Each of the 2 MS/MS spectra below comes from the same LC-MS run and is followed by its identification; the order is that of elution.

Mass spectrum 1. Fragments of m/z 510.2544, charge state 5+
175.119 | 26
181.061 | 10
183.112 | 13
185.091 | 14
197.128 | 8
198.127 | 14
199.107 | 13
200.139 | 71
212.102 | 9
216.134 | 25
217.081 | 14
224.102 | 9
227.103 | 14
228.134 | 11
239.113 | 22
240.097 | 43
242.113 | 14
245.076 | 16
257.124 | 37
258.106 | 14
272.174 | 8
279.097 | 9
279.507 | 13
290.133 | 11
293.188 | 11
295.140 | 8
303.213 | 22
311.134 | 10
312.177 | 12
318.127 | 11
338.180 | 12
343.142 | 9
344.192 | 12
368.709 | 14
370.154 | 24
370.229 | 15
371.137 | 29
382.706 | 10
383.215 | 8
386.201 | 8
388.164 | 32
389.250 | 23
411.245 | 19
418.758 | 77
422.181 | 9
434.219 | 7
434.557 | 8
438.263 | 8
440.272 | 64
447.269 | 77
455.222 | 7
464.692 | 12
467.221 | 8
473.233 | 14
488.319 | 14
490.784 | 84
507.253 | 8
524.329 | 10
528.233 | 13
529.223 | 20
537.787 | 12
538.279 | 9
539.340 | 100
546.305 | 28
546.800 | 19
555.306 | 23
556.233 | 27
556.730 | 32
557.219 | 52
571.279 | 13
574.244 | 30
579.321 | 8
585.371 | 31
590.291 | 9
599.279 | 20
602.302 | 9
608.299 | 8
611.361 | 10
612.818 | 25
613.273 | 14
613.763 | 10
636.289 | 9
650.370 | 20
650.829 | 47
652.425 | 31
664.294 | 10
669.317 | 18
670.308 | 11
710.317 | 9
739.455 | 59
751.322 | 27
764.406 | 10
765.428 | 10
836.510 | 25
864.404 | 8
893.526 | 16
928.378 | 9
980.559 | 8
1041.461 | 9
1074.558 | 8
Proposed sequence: QQMWISKQEYDESGPSIVHRK at M+1
Est. probability: 90%
Annotation:
- internal-PS, 185.091
- internal-SK, 216.134
- internal-ES, 217.081
- internal-SGP-H2O, 224.102
- b2-H2O, 239.113
- b2-NH3, 240.097
- internal-SGP, 242.113
- internal-DE, 245.076
- b2, 257.124
- internal-QE, 258.106
- internal-YD, 279.097
- y7+++, 279.507
- internal-MW-CO, 290.133
- y2, 303.213
- internal-MW, 318.127
- internal-SKQ, 344.192
- b3-H2O, 370.154
- y6++, 370.229
- b3-NH3, 371.137
- internal-KQE, 386.201
- b3, 388.164
- y7++, 418.758
- y8-H2O++, 438.263
- y3, 440.272
- y8++, 447.269
- internal-SKQE, 473.233
- y9++, 490.784
- y4, 539.340
- y10-H2O++, 546.305
- y10++, 555.306
- b4-H2O, 556.233
- b4-NH3, 557.219
- b9-H2O++, 571.279
- b4, 574.244
- y11++, 612.818
- y5, 652.425
- b5-H2O, 669.317
- b11-H2O++, 710.317
- y6, 739.455
- y7, 836.510
- y8, 893.526
- y9, 980.559

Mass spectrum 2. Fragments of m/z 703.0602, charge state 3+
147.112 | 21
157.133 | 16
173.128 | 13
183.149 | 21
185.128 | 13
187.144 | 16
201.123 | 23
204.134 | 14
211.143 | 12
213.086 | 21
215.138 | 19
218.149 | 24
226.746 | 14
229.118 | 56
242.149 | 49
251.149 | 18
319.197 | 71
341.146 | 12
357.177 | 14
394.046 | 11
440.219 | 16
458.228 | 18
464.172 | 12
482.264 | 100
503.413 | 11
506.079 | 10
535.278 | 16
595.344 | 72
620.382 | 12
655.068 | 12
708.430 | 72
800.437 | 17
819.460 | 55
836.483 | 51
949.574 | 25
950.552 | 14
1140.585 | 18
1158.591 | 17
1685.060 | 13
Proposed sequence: LDQTKTLAESALQLLYTAK
Est. probability: 99%
Annotation:
- y1, 147.112
- internal-LA-CO, 157.133
- internal-LA, 185.128
- internal-TL-CO, 187.144
- a2, 201.123
- internal-TL, 215.138
- y2, 218.149
- b2, 229.118
- internal-LQ, 242.149
- y3, 319.197
- b3, 357.177
- b4-H2O, 440.219
- b4, 458.228
- y4, 482.264
- b10-H2O++, 535.278
- y5, 595.344
- y6, 708.430
- b7, 800.437
- y7-NH3, 819.460
- y7, 836.483
- y8, 949.574
- b11-H2O, 1140.585
- b11, 1158.591

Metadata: The sample is from Homo sapiens. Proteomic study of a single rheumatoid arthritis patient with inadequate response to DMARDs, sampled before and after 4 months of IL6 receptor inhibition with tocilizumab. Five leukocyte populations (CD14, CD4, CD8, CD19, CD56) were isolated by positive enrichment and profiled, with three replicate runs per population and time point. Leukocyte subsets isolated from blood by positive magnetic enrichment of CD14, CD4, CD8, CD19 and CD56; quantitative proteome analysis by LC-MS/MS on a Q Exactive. Frag. method: HCD.